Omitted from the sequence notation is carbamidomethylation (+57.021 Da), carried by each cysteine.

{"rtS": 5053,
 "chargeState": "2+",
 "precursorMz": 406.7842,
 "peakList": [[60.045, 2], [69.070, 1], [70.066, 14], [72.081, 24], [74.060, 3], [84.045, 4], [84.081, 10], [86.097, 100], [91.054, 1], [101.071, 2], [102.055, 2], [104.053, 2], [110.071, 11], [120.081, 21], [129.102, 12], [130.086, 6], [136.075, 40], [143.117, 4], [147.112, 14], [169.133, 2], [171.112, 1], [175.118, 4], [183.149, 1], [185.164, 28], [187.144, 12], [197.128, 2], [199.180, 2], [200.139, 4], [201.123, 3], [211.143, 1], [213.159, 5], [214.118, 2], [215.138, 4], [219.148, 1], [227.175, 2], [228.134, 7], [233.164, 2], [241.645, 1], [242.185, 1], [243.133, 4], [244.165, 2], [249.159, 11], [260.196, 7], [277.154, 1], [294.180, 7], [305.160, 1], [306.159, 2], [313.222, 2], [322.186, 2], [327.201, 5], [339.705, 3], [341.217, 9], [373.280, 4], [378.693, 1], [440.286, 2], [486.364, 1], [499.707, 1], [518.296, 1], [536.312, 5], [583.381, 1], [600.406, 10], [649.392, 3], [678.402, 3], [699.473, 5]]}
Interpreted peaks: 147.11 y1; 260.20 y2; 373.28 y3; 486.36 y4; 600.41 y5; 699.47 y6; 213.16 b2; 327.20 b3; 440.29 b4; 129.10 y1-H2O; 130.09 y1-NH3; 242.19 y2-H2O; 583.38 y5-NH3; 185.16 a2; 199.18 int LL-CO; 200.14 int NL-CO; 214.12 int VN; 227.18 int LL; 228.13 int NL; 341.22 int NLL; 72.08 imm(V); 84.08 imm(K-NH3); 86.10 imm(L/I)
Best match: LVNLLLK
Probability: 0.99
Next best: none in contention
Molecular formula: C39H73N9O9
Mass error: +0.9 ppm
Backbone bonds with an ion: 6 of 6
Protein match: Junction plakoglobin (JUP, A0A671VSV9)
Taxon: Sparus aurata
Observed mass: 811.554 Da

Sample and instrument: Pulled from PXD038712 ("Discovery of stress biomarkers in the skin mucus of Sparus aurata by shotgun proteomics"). The biological source of the sample is Sparus aurata. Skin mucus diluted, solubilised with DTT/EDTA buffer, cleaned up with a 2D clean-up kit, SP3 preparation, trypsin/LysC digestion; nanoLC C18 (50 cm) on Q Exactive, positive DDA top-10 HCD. Conditions of this sample: material: skin mucus; treatment: hypoxia. Digestion: trypsin. The measurements were made on Q Exactive.